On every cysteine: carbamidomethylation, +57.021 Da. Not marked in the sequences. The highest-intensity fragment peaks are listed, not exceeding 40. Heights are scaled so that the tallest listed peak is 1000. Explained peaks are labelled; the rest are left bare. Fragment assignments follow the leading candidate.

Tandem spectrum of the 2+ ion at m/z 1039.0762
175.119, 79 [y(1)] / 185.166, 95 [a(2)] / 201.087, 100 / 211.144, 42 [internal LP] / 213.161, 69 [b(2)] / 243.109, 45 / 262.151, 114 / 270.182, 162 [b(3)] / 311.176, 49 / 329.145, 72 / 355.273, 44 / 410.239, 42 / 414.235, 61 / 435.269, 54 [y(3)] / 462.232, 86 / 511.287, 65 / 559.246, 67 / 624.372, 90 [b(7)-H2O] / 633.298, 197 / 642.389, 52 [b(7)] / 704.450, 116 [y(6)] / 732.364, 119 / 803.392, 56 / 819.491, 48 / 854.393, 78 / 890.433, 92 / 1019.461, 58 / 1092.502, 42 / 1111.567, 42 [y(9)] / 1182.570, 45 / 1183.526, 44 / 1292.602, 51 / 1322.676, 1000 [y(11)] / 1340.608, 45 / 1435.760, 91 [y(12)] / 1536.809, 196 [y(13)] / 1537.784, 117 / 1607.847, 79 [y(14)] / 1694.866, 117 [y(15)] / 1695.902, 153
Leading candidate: LVGLSATLPNYEDVGIFLR [confident]
Mods: none; Chemical formula: C96H153N23O28; Calculated monoisotopic mass: 2076.1255 Da; Precursor error: +5.9 ppm; Cleavages seen: 11 of 18; Neutral mass: 2076.138 Da

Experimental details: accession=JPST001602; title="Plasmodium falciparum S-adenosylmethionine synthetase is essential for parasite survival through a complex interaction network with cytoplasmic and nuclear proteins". Conditions of this sample: organism: Plasmodium falciparum; strain: NF54; extract: streptavidin pull-down of biotinylated proteins; method: nanoLC-MS/MS Orbitrap Exploris 480 DDA positive mode. enzyme=trypsin. The technique used to fragment the peptides was HCD.